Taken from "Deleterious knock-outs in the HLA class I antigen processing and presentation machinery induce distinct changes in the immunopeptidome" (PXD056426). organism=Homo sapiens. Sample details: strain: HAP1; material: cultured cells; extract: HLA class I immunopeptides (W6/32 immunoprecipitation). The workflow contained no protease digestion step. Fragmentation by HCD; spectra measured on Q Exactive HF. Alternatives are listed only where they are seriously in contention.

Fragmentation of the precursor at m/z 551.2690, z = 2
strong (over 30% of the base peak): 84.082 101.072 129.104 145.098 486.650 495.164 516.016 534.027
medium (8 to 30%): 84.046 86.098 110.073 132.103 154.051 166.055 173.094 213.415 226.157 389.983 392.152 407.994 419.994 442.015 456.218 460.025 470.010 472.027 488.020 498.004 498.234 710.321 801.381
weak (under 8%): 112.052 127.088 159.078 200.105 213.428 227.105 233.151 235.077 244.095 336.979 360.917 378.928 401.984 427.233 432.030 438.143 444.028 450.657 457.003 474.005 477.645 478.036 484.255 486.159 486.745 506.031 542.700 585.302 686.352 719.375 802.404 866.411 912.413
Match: TAQDTTGHSAL (0.99)
Modified residues: none | Elemental formula: C44H72N14O19 | Calculated monoisotopic mass: 1100.5098 Da | Mass error: +12.4 ppm | Share of listed intensity explained: 26% | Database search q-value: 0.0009 | Protein: Ankycorbin (RAI14, Q9P0K7) | Organism: Homo sapiens | Observed mass: 1100.523 Da
What each peak is:
- 145.098: a2
- 101.072: Q immonium
- 173.094: b2
- 86.098: L/I immonium
- 456.218: y9-H2O 2+
- 801.381: y8
- 84.046: Q-NH3 immonium
- 132.103: y1
- 110.073: H immonium
- 912.413: y9-NH3
- 585.302: y6
- 686.352: y7
- 484.255: y5
- 427.233: y4